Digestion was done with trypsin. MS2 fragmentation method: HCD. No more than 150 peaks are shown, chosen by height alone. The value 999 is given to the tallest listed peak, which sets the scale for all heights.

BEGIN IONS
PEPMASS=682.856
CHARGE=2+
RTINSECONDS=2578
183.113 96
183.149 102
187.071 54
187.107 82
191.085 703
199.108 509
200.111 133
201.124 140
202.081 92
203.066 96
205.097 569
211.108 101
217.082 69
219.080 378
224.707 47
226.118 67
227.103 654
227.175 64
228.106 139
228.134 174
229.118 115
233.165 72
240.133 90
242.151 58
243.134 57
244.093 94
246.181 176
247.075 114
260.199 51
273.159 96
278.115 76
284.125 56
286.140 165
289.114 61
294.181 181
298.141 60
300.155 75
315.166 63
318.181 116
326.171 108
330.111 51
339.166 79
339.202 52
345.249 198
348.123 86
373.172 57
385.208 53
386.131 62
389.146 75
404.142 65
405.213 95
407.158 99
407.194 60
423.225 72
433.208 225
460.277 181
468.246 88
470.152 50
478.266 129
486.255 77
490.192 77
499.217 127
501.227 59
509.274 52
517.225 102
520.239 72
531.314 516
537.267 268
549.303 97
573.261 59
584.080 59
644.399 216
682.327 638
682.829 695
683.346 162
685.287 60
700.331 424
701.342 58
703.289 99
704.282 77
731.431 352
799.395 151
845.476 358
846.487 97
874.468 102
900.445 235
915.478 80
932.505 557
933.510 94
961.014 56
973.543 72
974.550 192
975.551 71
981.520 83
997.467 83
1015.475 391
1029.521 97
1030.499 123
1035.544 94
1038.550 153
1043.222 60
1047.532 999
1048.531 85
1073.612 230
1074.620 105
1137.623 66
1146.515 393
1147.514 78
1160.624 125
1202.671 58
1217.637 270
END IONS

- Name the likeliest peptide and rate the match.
  1. FGLDSNSIADVVK (99%)

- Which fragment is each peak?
  246.181 [y2]; 345.249 [y3]; 460.277 [y4]; 531.314 [y5]; 644.399 [y6]; 731.431 [y7]; 845.476 [y8]; 932.505 [y9]; 1047.532 [y10]; 1160.624 [y11]; 1217.637 [y12]; 205.097 [b2]; 318.181 [b3]; 433.208 [b4]; 520.239 [b5]; 915.478 [y9-NH3]; 1029.521 [y10-H2O]; 1030.499 [y10-NH3]; 704.282 [b7-NH3]; 405.213 [a4]; 286.140 [internal GLD]; 289.114 [internal SNS]; 300.155 [internal IAD]; 315.166 [internal NSI]; 373.172 [internal GLDS]; 385.208 [internal ADVV]; 404.142 [internal DSNS]; 846.487 [y8 isotope]; 933.510 [y9 isotope]; 1048.531 [y10 isotope]

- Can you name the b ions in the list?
  b2, b3, b4 and b5.

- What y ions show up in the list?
  y2, y3, y4, y5, y6, y7, y8, y9, y10, y11 and y12.

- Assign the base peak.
  You are looking at y10 at m/z 1047.532, which corresponds to the last 10 residues (DSNSIADVVK), charge 1+.